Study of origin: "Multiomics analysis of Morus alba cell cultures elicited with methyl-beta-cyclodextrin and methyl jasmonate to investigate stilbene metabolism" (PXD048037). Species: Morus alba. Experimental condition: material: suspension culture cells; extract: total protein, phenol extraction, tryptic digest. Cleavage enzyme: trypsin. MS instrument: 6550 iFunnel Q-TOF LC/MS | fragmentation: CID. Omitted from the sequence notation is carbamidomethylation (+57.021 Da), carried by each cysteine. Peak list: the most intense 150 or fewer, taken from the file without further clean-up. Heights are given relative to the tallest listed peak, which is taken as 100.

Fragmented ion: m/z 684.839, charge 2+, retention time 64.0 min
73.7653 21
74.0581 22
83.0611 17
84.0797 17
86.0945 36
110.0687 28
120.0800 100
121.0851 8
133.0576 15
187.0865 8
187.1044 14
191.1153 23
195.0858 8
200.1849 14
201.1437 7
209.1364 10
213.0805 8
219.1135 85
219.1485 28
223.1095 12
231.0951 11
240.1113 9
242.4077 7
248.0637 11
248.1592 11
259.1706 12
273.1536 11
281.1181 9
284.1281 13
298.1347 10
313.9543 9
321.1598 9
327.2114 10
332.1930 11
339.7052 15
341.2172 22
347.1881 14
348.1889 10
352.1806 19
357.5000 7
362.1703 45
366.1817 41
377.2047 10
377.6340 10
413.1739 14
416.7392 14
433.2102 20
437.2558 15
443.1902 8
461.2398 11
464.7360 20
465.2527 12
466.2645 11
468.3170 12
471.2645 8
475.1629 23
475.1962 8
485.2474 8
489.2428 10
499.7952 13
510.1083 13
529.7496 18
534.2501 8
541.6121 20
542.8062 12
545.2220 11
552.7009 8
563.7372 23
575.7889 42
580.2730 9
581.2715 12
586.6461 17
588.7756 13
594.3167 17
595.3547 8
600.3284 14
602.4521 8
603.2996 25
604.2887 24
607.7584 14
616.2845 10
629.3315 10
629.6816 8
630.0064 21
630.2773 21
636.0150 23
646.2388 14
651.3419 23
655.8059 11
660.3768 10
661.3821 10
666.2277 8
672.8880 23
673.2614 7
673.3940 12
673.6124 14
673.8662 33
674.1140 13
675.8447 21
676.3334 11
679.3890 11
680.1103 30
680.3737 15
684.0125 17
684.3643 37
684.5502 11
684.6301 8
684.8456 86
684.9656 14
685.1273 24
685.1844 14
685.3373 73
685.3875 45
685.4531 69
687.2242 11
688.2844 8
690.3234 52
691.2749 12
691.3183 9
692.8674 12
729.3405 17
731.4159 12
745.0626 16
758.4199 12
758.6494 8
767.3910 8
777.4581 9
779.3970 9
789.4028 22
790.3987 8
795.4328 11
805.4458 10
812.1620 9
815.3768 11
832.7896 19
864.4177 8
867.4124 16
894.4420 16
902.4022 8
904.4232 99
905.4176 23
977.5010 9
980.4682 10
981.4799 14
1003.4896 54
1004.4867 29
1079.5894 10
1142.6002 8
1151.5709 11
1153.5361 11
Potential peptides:
1. FAFVDVSPEETK, 99%
Modified residues: none
Formula: C63H93N13O21
Calculated mass: 1367.6609 Da
Backbone bonds with an ion: 8 of 11
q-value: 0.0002
Source protein: Protein TIC 40, chloroplastic (L484_009630, W9R4M4)
Position in protein: 194-205
Stretches of unproven order: F1-A2, P8-E9, T11-K12
Annotation:
84.0797  imm K-NH3
120.0800  imm F
121.0851  imm F M+1
191.1153  a2
219.1135  b2
248.1592  y2
362.1703  FVD internal
366.1817  b3
377.2047  y3
433.2102  AFVD internal
437.2558  a4
461.2398  FVDV internal
465.2527  b4
575.7889  y10(2+)
580.2730  b5
603.2996  y5
675.8447  parent-H2O(2+)
676.3334  parent-NH3(2+)
690.3234  y6
789.4028  y7
904.4232  y8
1003.4896  y9
1004.4867  y9 M+1